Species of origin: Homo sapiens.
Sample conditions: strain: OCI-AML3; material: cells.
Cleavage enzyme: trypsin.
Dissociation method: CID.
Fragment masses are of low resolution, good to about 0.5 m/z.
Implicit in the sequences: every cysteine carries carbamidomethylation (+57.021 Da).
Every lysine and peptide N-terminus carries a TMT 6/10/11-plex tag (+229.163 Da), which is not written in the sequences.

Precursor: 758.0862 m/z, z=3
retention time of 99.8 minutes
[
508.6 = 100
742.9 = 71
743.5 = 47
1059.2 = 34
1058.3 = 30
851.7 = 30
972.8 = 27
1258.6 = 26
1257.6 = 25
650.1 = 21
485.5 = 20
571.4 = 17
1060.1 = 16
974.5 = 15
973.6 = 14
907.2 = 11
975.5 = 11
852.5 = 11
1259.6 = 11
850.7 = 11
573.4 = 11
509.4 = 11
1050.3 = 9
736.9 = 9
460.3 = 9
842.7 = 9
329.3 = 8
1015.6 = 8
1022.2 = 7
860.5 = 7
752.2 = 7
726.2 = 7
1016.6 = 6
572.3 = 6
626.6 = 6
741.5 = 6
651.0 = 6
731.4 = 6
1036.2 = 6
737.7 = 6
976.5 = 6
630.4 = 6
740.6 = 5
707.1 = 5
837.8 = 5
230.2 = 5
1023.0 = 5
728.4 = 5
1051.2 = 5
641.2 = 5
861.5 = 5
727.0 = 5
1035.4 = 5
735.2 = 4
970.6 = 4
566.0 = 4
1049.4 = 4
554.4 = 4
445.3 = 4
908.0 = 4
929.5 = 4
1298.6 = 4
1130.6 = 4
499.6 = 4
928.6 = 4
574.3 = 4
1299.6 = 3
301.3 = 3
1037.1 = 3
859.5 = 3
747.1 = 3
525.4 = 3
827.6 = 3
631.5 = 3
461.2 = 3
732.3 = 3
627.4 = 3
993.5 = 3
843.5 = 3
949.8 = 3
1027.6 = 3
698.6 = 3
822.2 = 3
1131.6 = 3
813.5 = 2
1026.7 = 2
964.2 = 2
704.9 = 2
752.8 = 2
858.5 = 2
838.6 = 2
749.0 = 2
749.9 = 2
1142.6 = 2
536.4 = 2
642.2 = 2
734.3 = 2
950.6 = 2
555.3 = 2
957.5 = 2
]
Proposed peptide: VMLGETNPADSKPGT(fo)IR - 80% / something else - 20%
Observed mass: 2271.237 Da
Fragment assignments:
a1 301.3
b1 329.3
b2 460.3
b2 13C 461.2
y7++ 508.6
y8++ 566.0
y5 571.4
y5 13C 572.3
b3 573.4
b3 13C 574.3
b4 630.4
b4 13C 631.5
y10++ 650.1
y14++ 850.7
b12++ 851.7
b6 860.5
b6 13C 861.5
y15++ 907.2
b7-NH3 957.5
y16++ 972.8
b7 974.5
b7 13C 975.5
y7 1015.6
y7 13C 1016.6
y8 1130.6
y8 13C 1131.6
b9 1142.6
b10 1257.6
y10 1298.6
y10 13C 1299.6